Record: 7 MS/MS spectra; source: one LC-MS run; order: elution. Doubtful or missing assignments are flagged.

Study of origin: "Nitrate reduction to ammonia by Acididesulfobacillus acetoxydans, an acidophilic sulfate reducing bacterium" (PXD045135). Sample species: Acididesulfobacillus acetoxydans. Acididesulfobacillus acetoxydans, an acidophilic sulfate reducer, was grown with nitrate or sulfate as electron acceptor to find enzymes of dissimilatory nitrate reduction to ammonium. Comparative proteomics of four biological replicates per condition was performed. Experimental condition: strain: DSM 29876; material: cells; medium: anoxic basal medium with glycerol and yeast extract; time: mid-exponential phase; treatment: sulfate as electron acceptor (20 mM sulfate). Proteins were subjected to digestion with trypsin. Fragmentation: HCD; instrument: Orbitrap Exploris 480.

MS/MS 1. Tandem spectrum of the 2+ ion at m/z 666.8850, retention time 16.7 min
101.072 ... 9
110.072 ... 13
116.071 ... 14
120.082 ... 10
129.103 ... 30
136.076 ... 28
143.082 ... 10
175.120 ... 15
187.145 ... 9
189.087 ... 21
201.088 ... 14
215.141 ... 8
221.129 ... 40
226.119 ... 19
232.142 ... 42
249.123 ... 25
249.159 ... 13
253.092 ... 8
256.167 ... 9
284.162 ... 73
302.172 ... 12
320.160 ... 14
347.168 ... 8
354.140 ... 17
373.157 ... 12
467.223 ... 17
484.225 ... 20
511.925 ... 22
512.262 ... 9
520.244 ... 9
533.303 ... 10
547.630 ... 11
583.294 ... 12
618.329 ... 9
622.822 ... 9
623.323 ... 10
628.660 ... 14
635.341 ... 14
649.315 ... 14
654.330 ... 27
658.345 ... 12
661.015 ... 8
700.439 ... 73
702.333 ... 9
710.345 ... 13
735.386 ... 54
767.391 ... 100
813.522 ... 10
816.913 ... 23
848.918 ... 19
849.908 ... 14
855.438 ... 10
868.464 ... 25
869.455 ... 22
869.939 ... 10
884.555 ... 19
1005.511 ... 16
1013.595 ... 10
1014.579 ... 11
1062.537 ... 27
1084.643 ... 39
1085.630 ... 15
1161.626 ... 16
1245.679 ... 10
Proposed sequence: TFAEALPGKVATK 0.99
Molecular formula: C61H101N15O18; Calculated mass: 1331.7449 Da; Order taken from the database: T1-F2, P7-V10, A11-K13
Ion assignments: 120.082 F immonium, 129.103 y1-H2O+, 221.129 a2+, 249.123 b2+, 302.172 y3-NH3+, 320.160 b3+, 520.244 b5+, 700.439 y7+, 813.522 y8+, 884.555 y9+, 1013.595 y10+, 1014.579 b10+, 1084.643 y11+
Likely also present: STIYPQM[+15.9949]VGHTIAVHDGR (3+), giving 175.120 y1+, 189.087 b2+, 232.142 y2+, 347.168 y3+, 484.225 y4+, 583.294 y5+, 654.330 y6+, 868.464 y8+

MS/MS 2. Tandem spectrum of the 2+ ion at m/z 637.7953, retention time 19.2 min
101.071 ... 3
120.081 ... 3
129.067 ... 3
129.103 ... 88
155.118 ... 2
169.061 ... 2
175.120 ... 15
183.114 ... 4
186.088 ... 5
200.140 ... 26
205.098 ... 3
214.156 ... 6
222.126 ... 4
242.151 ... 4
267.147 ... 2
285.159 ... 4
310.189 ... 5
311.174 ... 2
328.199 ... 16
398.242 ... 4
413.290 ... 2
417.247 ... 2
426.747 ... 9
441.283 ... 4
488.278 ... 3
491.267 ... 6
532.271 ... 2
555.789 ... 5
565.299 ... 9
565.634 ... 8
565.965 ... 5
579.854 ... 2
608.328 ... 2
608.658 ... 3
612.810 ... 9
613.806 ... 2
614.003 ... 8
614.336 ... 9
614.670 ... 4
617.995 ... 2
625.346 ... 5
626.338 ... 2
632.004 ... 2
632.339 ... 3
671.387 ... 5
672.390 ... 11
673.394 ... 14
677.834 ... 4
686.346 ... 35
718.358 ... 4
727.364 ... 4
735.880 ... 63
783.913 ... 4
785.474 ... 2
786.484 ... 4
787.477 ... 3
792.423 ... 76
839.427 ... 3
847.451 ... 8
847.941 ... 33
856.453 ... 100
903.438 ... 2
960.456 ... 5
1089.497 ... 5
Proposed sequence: GQEGGQWDLER 0.90
Molecular formula: C53H79N17O20; Calculated mass: 1273.5687 Da; Order taken from the database: G1-Q2, G5-Q6, L9-E10
Ion assignments: 101.071 Q immonium, 169.061 b2-NH3+, 175.120 y1+, 186.088 b2+, 417.247 y3+, 532.271 y4+, 718.358 y5+, 903.438 y7+, 960.456 y8+, 1089.497 y9+

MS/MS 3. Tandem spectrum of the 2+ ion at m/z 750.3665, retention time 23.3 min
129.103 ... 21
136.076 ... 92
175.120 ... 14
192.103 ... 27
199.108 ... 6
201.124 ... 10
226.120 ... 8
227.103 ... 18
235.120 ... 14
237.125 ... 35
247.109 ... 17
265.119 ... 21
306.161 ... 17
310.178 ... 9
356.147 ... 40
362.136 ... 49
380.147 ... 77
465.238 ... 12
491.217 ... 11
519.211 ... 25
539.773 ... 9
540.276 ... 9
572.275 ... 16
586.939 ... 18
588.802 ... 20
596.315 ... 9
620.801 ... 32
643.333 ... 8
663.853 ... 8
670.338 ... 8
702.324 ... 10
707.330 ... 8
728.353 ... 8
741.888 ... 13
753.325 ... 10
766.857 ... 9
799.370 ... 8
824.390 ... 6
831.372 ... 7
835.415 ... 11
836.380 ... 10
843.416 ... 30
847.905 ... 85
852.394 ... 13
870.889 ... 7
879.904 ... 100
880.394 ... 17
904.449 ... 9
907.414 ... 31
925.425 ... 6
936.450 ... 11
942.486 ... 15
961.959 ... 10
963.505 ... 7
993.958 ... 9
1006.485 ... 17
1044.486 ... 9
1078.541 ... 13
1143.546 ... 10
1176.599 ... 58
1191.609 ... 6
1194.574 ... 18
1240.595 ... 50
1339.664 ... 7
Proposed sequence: TSVMRVYPMEMR 0.90
Molecular formula: C63H106N18O18S3; Calculated mass: 1498.7095 Da; Order taken from the database: T1-R5, V6-E10
Ion assignments: 136.076 Y immonium, 175.120 y1+, 306.161 y2+, 907.414 y7-H2O+, 925.425 y7+, 1194.574 b10+

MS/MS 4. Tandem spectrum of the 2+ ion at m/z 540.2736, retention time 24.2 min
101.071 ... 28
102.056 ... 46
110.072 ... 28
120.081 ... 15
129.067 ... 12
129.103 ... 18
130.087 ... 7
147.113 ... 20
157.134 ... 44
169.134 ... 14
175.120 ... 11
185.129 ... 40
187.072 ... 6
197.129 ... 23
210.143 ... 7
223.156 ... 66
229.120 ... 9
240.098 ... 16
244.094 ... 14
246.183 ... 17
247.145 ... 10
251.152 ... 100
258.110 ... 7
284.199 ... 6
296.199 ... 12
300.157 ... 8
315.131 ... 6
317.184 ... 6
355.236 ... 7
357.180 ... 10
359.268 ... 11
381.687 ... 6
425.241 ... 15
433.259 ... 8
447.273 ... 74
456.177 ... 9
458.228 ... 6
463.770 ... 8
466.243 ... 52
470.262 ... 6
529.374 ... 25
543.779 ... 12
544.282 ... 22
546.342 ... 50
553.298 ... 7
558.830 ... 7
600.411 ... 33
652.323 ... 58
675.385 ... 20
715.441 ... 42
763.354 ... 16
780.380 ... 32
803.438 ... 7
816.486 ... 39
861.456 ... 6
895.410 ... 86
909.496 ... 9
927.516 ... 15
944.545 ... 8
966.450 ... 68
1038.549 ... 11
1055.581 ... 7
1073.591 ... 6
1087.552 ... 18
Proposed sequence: IADQWGFSR 0.99
Molecular formula: C49H70N14O14; Calculated mass: 1078.5196 Da; Order taken from the database: G6-S8
Ion assignments: 101.071 Q immonium, 120.081 F immonium, 157.134 a2+, 175.120 y1+, 185.129 b2+, 300.157 b3+, 315.131 internal ADQ, 381.687 y6-H2O++, 466.243 y4+, 652.323 y5+, 763.354 y6-NH3+, 780.380 y6+, 895.410 y7+, 966.450 y8+
Likely also present: HIPVVEQTDAGLLVK (3+), giving 147.113 y1+, 246.183 y2+, 251.152 b2+, 359.268 y3+, 447.273 b4+, 529.374 y5+, 546.342 b5+, 600.411 y6+, 675.385 b6+, 715.441 y7+, 816.486 y8+, 944.545 y9+, 1073.591 y10+

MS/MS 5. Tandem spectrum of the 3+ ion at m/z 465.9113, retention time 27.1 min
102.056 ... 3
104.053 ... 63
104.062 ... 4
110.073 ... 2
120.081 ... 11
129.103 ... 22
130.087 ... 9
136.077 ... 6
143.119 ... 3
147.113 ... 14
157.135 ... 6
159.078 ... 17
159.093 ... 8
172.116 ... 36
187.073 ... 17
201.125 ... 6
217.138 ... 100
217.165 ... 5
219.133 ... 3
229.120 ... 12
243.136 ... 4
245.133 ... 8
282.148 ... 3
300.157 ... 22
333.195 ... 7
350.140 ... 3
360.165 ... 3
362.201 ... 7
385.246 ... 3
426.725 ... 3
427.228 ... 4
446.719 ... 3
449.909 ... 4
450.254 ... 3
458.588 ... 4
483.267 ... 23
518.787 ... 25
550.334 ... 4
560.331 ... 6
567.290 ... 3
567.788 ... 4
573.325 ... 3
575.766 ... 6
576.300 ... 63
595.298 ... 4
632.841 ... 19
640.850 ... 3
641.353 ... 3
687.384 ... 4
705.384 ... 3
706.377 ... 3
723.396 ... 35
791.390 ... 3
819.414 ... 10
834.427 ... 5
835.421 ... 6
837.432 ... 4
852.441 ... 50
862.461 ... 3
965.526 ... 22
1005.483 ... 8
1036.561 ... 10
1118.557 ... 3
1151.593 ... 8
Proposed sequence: MIDALEYRAWK 0.99
Molecular formula: C64H98N16O17S; Calculated mass: 1394.7017 Da; Order taken from the database: R8-A9
Ion assignments: 102.056 E immonium, 104.053 M immonium, 129.103 y1-H2O+, 130.087 y1-NH3+, 136.077 Y immonium, 147.113 y1+, 159.078 internal DA-CO, 159.093 W immonium, 187.073 internal DA, 201.125 internal ID-CO, 217.138 a2+, 229.120 internal ID, 243.136 internal LE, 245.133 b2+, 300.157 internal IDA, 333.195 y2+, 360.165 b3+, 362.201 y5++, 426.725 y6++, 427.228 y6++ isotope, 483.267 y7++, 518.787 y8++, 560.331 y4+, 567.290 y9-H2O++, 567.788 y9-NH3++, 576.300 y9++, 632.841 y10++, 706.377 y5-NH3+, 723.396 y5+, 834.427 y6-H2O+, 835.421 y6-NH3+, 852.441 y6+, 965.526 y7+, 1036.561 y8+, 1151.593 y9+

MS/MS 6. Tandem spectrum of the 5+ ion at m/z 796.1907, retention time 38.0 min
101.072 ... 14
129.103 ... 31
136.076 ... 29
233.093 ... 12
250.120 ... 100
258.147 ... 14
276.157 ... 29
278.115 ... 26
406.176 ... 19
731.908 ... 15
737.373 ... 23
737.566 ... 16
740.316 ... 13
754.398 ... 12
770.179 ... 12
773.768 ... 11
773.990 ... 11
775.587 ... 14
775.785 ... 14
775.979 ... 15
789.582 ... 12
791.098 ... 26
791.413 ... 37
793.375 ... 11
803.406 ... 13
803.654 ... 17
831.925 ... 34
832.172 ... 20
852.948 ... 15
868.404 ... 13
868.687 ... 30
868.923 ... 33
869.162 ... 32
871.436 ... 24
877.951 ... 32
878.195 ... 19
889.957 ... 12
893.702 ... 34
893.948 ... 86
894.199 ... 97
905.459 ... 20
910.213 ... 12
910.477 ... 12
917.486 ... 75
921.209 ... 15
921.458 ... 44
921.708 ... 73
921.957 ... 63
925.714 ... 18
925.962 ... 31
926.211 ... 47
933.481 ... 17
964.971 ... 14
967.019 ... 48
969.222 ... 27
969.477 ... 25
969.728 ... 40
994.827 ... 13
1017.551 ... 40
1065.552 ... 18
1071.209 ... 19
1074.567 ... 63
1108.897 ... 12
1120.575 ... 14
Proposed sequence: NYQTM[+15.9949]LDLNAGKGPVYMRTEEAIANLAKQYEGDEK 0.35; else NYQTMLDLNAGKGPVYM[+15.9949]RTEEAIANLAKQYEGDEK 0.25
The site of the modification is ambiguous.
Ion assignments for the leading candidate: 101.072 Q immonium, 129.103 y1-H2O+, 136.076 Y immonium, 250.120 a2+, 258.147 y2-H2O+, 276.157 y2+, 278.115 b2+, 406.176 b3+, 740.316 y6+, 871.436 b23+++, 994.827 y27+++

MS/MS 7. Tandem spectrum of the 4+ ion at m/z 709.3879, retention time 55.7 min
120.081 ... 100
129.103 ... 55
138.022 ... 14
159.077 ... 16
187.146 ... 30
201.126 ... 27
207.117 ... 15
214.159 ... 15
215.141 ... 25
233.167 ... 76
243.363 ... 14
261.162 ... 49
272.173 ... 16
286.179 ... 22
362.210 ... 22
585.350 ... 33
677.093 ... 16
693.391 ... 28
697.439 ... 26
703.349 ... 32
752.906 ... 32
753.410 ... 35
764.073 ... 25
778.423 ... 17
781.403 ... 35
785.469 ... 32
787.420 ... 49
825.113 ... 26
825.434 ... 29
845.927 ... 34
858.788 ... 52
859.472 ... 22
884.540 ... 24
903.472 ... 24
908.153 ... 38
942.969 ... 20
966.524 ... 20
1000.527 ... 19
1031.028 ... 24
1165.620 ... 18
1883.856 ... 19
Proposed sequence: IFTLAEVEKIEGAEGDFTVTVKANPR 0.90
Molecular formula: C127H204N32O41; Calculated mass: 2833.4862 Da; Order taken from the database: I1-F2, A5-V7, K9-I10, A13-T18, T20-V21, K22-N24, P25-R26
Ion assignments: 120.081 F immonium, 187.146 internal TL-CO, 201.126 internal TV, 215.141 internal TL, 233.167 a2+, 261.162 b2+, 272.173 y2+, 286.179 internal TLA, 362.210 b3+, 585.350 y5+, 752.906 y14++, 753.410 y14++ isotope, 781.403 y15++, 785.469 y7+, 787.420 y22+++, 825.113 y23+++, 845.927 y16++, 858.788 y24+++, 884.540 y8+, 903.472 b8+, 966.524 y18++, 1031.028 y19++